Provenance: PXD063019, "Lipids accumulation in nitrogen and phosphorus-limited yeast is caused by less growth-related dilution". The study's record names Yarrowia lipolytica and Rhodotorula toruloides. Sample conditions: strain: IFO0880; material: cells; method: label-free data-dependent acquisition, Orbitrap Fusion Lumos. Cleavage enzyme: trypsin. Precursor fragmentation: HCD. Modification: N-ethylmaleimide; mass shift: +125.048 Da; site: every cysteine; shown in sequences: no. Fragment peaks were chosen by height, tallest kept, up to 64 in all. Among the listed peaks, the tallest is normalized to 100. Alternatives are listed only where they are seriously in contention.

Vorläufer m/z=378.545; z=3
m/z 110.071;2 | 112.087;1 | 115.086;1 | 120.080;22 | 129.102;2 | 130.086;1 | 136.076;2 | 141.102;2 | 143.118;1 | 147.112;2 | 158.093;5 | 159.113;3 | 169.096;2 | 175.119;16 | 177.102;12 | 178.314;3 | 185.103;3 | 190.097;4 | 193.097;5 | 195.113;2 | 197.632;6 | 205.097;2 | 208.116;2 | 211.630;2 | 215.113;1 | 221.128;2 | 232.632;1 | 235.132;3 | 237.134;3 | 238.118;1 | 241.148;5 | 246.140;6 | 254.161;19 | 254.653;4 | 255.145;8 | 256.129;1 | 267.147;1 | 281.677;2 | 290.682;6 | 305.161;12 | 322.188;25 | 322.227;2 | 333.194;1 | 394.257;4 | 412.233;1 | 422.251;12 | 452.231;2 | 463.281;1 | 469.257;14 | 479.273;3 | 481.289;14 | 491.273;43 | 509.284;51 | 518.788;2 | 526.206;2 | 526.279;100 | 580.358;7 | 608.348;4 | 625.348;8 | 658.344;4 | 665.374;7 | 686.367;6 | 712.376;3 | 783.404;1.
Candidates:
1) PRPASVGFFR (0.99)
PTMs: none
Formula: C53H80N16O12
Theoretical neutral mass: 1132.6142 Da
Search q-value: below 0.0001
Neutral mass: 1132.613 Da
Identified fragments: immonium R-NH3 (112.087), immonium F (120.080), internal PA-CO (141.102), y1-NH3 (158.093), internal PA (169.096), y1 (175.119), internal GF-CO (177.102), internal GF (205.097), b4^2 (211.630), y3^2 (235.132), b2-NH3 (237.134), internal PAS-H2O (238.118), b5-H2O^2 (246.140), b2 (254.161), b5^2 (255.145), internal PAS (256.129), y2-NH3 (305.161), y2 (322.188), b7^2 (333.194), a4 (394.257), internal RPAS (412.233), b4 (422.251), y3-NH3 (452.231), y3 (469.257), a5 (481.289), b5-H2O (491.273), b5 (509.284), y9^2 (518.788), y4 (526.279), a6 (580.358), b6 (608.348), y5 (625.348), b7 (665.374), y6 (712.376)